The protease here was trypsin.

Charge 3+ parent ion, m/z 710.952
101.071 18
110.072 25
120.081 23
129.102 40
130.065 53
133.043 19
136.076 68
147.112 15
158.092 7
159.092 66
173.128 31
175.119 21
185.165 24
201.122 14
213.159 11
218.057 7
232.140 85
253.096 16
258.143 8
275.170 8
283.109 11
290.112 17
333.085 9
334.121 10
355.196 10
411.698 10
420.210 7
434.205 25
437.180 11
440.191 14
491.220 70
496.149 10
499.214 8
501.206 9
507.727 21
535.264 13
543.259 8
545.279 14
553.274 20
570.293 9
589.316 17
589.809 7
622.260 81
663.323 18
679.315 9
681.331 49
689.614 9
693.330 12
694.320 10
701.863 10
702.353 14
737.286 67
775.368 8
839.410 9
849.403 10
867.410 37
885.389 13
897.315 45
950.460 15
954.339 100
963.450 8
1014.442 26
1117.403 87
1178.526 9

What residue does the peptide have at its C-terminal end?
Arginine [R].

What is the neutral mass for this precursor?
First m/z − 1.00728, then × 3: 2129.834 Da.

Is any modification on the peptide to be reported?
Yes, record oxidation on M9 and carbamidomethylation on C12.

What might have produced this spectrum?
GGSHTLQWM[Oxidation]YGC[Carbamidomethyl]DMGSDGR - 0.99

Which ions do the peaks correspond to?
  101.071 Q immonium
  110.072 H immonium
  133.043 C(cam) immonium
  136.076 Y immonium
  158.092 y1-NH3
  159.092 W immonium
  175.119 y1
  218.057 internal-GC[Carbamidomethyl]
  232.140 y2
  333.085 internal-GC[Carbamidomethyl]D
  334.121 internal-WM[Oxidation]
  440.191 b5
  491.220 y5
  496.149 internal-YGC[Carbamidomethyl]D
  499.214 b9-NH3++
  507.727 b9++
  535.264 b6-H2O
  553.274 b6
  622.260 y6
  663.323 b7-H2O
  681.331 b7
  737.286 y7
  839.410 a8
  849.403 b8-H2O
  867.410 b8
  897.315 y8
  954.339 y9
  1014.442 b9
  1117.403 y10

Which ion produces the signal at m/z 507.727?
The peak at m/z 507.727 is the ion b9++, which here means the first 9 residues (GGSHTLQWM), charge 2+.

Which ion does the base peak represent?
m/z 954.339 is identified as y9, representing the last 9 residues (GCDMGSDGR), charge 1+.

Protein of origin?
H-2 class I histocompatibility antigen, Q7 alpha chain (H2-Q7, P14429), residues 111 to 129; it is shared, with other genes numbering 3.

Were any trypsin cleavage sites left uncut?
No missed sites.